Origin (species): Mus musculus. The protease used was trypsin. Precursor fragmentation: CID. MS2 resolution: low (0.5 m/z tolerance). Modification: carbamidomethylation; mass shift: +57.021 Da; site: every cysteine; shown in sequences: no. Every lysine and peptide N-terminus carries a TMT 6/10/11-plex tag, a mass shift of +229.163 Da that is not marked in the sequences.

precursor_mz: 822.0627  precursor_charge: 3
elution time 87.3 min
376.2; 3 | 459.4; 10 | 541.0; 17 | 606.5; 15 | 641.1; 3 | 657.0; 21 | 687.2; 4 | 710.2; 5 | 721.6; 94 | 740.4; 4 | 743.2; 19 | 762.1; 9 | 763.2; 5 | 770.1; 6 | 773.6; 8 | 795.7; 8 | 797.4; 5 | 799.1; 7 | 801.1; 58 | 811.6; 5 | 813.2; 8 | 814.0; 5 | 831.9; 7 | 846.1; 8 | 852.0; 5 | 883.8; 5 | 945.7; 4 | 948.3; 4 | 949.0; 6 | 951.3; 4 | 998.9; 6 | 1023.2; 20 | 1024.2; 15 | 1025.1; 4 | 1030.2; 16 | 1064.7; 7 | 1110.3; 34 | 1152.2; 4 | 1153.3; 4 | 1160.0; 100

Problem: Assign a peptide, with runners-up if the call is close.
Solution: RGFEVVYMTEPIDEYCVQ
Confidence: almost certain
Other candidates: none close

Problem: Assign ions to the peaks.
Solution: y6 at 813.2, y8 at 1023.2, b6^2 at 459.4, b7^2 at 541.0, b8^2 at 606.5, b9^2 at 657.0, b10^2 at 721.6, b11^2 at 770.1, b15^2 at 1030.2, b16^2 at 1110.3, b17^2 at 1160.0, y6 iso1 at 814.0, y8 iso1 at 1024.2

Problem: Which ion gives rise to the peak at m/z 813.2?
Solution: The ion observed at m/z 813.2 is y6. It represents the last 6 residues (DEYCVQ), charge 1+.

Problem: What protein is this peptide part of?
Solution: Heat shock protein HSP 90-beta (Hsp90ab1, P11499), residues 506 to 523.